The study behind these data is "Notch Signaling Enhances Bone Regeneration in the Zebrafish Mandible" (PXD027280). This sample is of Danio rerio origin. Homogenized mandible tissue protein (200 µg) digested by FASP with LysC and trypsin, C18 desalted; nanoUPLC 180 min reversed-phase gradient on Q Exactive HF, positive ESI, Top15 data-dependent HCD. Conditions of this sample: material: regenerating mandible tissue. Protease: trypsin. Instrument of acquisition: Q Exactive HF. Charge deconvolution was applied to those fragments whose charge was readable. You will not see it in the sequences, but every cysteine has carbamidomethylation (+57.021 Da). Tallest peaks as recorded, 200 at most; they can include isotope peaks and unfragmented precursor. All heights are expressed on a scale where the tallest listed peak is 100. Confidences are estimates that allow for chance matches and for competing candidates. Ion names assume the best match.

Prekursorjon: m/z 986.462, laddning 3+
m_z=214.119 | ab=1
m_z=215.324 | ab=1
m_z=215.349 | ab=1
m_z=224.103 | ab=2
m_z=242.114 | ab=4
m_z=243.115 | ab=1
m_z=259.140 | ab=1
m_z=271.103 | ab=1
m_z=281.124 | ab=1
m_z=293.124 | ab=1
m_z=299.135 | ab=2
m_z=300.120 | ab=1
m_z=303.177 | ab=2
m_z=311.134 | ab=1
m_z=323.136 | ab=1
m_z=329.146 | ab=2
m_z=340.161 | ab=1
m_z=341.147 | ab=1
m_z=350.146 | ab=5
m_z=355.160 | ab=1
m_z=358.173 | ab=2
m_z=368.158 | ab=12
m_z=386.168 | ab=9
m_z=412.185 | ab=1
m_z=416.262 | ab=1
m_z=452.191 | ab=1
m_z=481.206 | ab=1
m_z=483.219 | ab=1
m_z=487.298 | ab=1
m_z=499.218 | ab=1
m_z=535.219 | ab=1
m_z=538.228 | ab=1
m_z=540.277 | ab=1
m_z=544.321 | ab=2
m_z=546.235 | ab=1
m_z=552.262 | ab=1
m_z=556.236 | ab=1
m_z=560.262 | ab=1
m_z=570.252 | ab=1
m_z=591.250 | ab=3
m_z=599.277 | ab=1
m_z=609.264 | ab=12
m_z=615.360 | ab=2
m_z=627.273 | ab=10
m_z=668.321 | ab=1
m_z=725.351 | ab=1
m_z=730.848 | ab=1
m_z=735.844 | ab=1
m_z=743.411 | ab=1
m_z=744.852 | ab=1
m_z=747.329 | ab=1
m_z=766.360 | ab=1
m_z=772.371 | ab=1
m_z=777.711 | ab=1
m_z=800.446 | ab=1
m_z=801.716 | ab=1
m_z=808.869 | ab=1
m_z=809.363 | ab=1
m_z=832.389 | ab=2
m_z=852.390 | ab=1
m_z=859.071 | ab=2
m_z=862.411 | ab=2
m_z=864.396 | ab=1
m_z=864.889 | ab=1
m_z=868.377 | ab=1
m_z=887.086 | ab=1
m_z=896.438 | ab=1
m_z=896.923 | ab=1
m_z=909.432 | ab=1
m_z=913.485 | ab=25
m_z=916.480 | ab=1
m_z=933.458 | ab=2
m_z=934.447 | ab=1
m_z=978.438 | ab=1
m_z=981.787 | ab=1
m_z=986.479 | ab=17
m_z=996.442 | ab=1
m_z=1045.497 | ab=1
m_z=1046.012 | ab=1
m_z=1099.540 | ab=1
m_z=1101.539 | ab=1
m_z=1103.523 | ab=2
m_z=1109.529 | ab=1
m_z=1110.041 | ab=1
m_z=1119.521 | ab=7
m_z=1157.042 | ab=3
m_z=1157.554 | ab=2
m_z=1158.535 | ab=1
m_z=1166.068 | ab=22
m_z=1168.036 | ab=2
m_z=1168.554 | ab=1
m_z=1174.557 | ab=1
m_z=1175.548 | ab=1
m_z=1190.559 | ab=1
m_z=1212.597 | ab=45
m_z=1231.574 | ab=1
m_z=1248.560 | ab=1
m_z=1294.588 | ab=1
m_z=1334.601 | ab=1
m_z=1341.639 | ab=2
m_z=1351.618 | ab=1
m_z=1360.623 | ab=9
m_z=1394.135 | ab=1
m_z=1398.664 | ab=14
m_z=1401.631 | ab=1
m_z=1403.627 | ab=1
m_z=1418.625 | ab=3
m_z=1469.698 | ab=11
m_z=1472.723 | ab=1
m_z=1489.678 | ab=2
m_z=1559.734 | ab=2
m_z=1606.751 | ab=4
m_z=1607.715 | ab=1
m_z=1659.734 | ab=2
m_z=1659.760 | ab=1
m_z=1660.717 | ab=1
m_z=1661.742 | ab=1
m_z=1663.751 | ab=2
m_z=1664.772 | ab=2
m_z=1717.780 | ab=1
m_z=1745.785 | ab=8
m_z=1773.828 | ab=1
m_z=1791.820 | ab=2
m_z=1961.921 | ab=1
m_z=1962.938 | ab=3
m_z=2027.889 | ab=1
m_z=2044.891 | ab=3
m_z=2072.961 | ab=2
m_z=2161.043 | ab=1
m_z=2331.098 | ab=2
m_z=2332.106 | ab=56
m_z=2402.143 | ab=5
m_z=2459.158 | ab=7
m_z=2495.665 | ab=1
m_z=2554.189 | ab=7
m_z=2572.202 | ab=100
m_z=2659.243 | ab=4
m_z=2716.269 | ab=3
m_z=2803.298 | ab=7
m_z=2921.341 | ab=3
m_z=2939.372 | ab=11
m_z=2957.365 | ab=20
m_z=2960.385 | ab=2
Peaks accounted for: 303.177: y(3) +GAR; 416.262: y(4) +I; 487.298: y(5) +A; 544.321: y(6) +G; 615.360: y(7) +A; 743.411: y(8) +Q; 800.446: y(9) +G; 913.485: y(10) +P[Oxidation]; 1099.540: y(12) +GE; 1212.597: y(13) +P[Oxidation]; 1341.639: y(14) +E; 1398.664: y(15) +G; 1469.698: y(16) +A; 1606.751: y(17) +H; 832.389: y(18) 2+ +G; 1791.820: y(19) +Q; 1961.921: y(21) +GL; 1045.497: y(22) 2+ +Q; 2161.043: y(23) +A; 1109.529: y(24) 2+ +G; 2331.098: y(25) +P[Oxidation]; 1166.068: y(25) 2+; 2402.143: y(26) +A; 2459.158: y(27) +G; 2572.202: y(28) +P[Oxidation]; 2659.243: y(29) +S; 2716.269: y(30) +G; 2803.298: y(31) +S; 242.114: b(3) +GPS; 299.135: b(4) +G; 386.168: b(5) +S; 499.218: b(6) +P[Oxidation]; 556.236: b(7) +G; 627.273: b(8) +A; 868.377: b(11) +P[Oxidation]GA; 996.442: b(12) +Q; 1294.588: b(15) +GLQ; 1351.618: b(16) +G; 744.852: b(17) 2+ +H; 1559.734: b(18) +A; 808.869: b(19) 2+ +G; 1745.785: b(20) +E; 2044.891: b(23) +P[Oxidation]GE; 1773.828: y(19)-H2O; 2072.961: y(22)-NH3; 1157.042: y(25)-H2O 2+; 2554.189: y(28)-H2O; 224.103: b(3)-H2O; 281.124: b(4)-H2O; 368.158: b(5)-H2O; 481.206: b(6)-H2O; 538.228: b(7)-H2O; 609.264: b(8)-H2O; 978.438: b(12)-H2O; 1334.601: b(16)-NH3; 735.844: b(17)-H2O 2+; 864.396: b(20)-H2O 2+; 864.889: b(20)-NH3 2+; 2027.889: b(23)-NH3; 214.119: a(3); 358.173: a(5); 599.277: a(8); 1717.780: a(20); 2957.365: p; 300.120: int(GEP[Oxidation]); 329.146: int(PSGS); 355.160: int(P[Oxidation]GAP[Oxidation]); 412.185: int(P[Oxidation]GAP[Oxidation]G); 483.219: int(P[Oxidation]GAP[Oxidation]GA); 540.277: int(P[Oxidation]GAQGL); 243.115: b(3) isotope; 1157.554: y(25)-H2O 2+ isotope
Top candidate: GPSGSP[Oxidation]GAP[Oxidation]GAQGLQGHAGEP[Oxidation]GEP[Oxidation]GQAGAIGAR (prob. 75%); else other (prob. 25%)
Observed mass: 2956.364 Da